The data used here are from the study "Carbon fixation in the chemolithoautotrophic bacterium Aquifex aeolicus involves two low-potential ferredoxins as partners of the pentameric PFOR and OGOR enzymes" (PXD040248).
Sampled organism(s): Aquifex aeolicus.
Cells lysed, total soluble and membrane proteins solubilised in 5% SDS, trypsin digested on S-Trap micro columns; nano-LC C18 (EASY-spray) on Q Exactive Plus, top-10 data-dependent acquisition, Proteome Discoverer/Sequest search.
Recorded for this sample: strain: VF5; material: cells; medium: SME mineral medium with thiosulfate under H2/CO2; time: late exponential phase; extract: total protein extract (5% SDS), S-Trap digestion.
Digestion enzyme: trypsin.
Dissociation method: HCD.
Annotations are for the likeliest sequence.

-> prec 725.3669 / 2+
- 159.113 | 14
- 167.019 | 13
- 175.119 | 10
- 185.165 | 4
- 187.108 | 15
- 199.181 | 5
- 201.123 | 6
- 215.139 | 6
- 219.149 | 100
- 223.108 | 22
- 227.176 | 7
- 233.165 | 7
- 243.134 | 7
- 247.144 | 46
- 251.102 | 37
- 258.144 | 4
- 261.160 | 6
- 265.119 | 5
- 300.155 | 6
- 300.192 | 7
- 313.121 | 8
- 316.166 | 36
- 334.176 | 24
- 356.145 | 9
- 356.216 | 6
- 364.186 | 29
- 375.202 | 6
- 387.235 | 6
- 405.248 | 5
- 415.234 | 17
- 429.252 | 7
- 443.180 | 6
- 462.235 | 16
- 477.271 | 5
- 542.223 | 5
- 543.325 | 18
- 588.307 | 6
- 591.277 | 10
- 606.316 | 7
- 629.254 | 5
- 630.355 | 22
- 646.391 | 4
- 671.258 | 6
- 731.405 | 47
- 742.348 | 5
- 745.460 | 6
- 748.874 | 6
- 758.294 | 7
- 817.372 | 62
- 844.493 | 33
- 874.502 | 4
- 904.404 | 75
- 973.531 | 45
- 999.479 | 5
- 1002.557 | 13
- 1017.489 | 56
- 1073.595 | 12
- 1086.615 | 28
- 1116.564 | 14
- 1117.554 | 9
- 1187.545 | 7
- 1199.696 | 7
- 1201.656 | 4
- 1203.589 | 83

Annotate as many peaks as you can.
internal VS-CO 159.113, internal VS 187.108, internal LS 201.123, a2+ 219.149, b2+ 247.144, y2-H2O+ 258.144, internal SVL 300.192, b3-H2O+ 316.166, b3+ 334.176, internal PEE 356.145, b4-H2O+ 415.234, internal SPEE 443.180, y3+ 462.235, internal PEEW 542.223, y4+ 591.277, y6+ 817.372, y7+ 904.404, y8-H2O+ 999.479, y8+ 1017.489, y9+ 1116.564, y10+ 1203.589

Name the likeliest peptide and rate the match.
FVSVLSPEEWEK
Match confidence: 99%